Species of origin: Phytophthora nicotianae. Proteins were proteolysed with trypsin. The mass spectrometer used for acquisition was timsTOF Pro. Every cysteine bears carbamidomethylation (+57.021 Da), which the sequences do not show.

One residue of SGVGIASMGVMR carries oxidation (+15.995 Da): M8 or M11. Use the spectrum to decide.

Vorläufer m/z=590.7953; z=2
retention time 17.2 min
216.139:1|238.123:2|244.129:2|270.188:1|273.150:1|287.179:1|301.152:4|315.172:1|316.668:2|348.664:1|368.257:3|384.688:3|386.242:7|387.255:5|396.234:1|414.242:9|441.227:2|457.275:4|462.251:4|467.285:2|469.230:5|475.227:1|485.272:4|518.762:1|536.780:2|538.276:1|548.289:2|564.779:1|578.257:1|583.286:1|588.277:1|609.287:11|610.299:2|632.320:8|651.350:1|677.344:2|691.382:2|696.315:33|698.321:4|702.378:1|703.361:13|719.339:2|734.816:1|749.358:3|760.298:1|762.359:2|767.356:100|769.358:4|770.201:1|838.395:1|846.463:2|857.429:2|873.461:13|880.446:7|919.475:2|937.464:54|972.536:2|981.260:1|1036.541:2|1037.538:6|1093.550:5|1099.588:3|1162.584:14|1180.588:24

Putting the modification on M8 matches y4 at 462.251 and b8 at 719.339; putting it on M11 does not. The site is M8, that is, SGVGIASM(+15.99)GVMR.

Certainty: 0.99
Fragment ions:
767.356	y7
937.464	y9
696.315	y6
1180.588	precursor
873.461	y9-CH4SO
703.361	y7-CH4SO
609.287	y5
414.242	b5
632.320	y6-CH4SO
386.242	a5
880.446	y8
469.230	y9(2+)
1093.550	y11
301.152	b4
485.272	b6
462.251	y4
457.275	a6
749.358	y7-H2O
972.536	y10-CH4SO
857.429	b10-H2O
244.129	b3
1036.541	y10
719.339	b8
518.762	y10(2+)
538.276	y11-H2O(2+)
348.664	y6(2+)